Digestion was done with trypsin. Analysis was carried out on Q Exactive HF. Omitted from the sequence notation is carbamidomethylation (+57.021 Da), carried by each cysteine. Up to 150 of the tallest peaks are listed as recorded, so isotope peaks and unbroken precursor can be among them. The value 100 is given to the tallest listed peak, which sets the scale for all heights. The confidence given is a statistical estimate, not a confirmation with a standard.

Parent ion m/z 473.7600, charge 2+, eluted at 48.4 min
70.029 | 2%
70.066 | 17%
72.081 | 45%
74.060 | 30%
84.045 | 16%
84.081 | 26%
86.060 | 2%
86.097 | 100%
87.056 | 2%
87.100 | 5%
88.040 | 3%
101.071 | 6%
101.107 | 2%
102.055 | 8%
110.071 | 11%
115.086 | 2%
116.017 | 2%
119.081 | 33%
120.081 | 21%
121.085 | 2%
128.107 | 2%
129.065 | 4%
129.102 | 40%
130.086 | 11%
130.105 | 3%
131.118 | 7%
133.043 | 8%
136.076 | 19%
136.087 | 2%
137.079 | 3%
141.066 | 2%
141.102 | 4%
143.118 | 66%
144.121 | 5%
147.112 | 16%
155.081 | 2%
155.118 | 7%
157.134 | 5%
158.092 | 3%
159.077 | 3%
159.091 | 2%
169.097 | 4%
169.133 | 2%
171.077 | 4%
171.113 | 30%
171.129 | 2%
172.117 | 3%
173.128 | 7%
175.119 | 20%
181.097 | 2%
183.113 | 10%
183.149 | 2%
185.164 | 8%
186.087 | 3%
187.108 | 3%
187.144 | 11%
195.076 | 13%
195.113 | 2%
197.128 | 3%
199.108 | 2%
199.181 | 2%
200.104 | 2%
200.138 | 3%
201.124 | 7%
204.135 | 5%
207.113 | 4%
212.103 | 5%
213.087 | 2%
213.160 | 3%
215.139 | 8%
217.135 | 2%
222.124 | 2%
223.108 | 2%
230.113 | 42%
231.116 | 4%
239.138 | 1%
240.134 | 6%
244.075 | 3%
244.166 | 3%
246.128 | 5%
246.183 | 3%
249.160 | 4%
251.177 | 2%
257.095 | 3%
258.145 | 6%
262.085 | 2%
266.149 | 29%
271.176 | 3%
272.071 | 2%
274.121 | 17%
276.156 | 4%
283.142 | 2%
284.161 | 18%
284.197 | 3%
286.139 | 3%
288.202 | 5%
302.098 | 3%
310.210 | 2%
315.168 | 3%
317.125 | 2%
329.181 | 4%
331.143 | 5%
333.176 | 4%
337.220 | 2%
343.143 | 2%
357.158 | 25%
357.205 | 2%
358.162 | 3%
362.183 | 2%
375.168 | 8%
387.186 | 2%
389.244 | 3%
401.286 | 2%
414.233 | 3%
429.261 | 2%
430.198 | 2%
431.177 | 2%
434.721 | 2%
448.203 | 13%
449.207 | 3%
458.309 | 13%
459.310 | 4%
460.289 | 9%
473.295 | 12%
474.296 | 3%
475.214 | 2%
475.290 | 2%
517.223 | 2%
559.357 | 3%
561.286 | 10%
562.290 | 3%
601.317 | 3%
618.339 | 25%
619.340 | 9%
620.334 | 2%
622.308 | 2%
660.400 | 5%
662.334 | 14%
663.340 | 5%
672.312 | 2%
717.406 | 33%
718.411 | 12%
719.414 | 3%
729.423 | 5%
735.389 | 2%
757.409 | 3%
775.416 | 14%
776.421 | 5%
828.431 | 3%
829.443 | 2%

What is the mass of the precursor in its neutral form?
By the relation M = (m/z − 1.00728) × 2, M is 945.505 Da.

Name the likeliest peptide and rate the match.
TQVCGILR
Reliability: 99%

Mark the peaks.
imm(V) = 72.081, a1+ = 74.060, imm(Q-NH3) = 84.045, imm(L/I) = 86.097, imm(L/I) isotope = 87.100, imm(Q) = 101.071, imm(C(cam)) = 133.043, y1-NH3+ = 158.092, y1+ = 175.119, b2-H2O+ = 212.103, b2-NH3+ = 213.087, b2+ = 230.113, b2+ isotope = 231.116, y2-NH3+ = 271.176, internal-GIL = 284.197, y2+ = 288.202, internal-VCG = 317.125, b3+ = 329.181, internal-CGI = 331.143, y3+ = 401.286, y4+ = 458.309, y4+ isotope = 459.310, y5-NH3+ = 601.317, y5+ = 618.339, y5+ isotope = 619.340, y6+ = 717.406, y6+ isotope = 718.411, y6+ 2nd isotope = 719.414, y7-NH3+ = 828.431

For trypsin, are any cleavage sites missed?
There are none.

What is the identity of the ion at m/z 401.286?
m/z 401.286 is identified as y3+, representing the last 3 residues (ILR), charge 1+.